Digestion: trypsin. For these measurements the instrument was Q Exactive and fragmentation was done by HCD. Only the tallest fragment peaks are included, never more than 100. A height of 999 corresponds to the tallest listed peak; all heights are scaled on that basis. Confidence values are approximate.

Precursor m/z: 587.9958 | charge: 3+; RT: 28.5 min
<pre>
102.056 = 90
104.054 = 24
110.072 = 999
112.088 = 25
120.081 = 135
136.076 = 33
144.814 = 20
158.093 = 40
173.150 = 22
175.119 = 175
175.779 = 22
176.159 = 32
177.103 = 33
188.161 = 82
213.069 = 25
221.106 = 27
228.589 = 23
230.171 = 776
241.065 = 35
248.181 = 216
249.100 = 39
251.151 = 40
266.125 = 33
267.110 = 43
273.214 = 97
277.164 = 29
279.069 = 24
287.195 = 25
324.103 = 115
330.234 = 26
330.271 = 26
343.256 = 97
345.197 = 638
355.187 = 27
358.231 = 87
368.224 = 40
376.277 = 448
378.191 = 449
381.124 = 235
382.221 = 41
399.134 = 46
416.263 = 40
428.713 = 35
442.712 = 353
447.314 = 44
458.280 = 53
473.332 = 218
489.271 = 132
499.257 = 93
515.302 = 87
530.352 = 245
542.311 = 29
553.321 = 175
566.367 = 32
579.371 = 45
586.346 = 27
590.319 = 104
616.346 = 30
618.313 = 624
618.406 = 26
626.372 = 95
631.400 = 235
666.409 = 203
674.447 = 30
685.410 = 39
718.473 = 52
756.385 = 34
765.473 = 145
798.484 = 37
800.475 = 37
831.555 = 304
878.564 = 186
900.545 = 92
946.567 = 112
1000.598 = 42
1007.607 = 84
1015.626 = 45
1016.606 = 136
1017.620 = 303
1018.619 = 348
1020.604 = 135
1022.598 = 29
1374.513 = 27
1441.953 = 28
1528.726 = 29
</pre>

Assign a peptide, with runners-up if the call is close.
(tmt)-GAMEHELVLHQLR [high, 99%]

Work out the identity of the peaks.
  102.056 immonium E
  104.054 immonium M
  110.072 immonium H
  112.088 immonium R-NH3
  158.093 y1-NH3
  175.119 y1
  230.171 whole tag
  277.164 y4++
  287.195 b1
  330.234 a2
  358.231 b2
  378.191 b5++
  416.263 y3
  442.712 b6++
  489.271 b3
  499.257 b7++
  553.321 y4
  590.319 a4
  618.313 b4
  666.409 y5
  765.473 y6
  878.564 y7
  1007.607 y8

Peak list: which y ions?
y1, y3, y4, y5, y6, y7 and y8.

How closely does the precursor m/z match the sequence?
The calculated value is m/z 587.9926, and the resulting error is +5.5 ppm.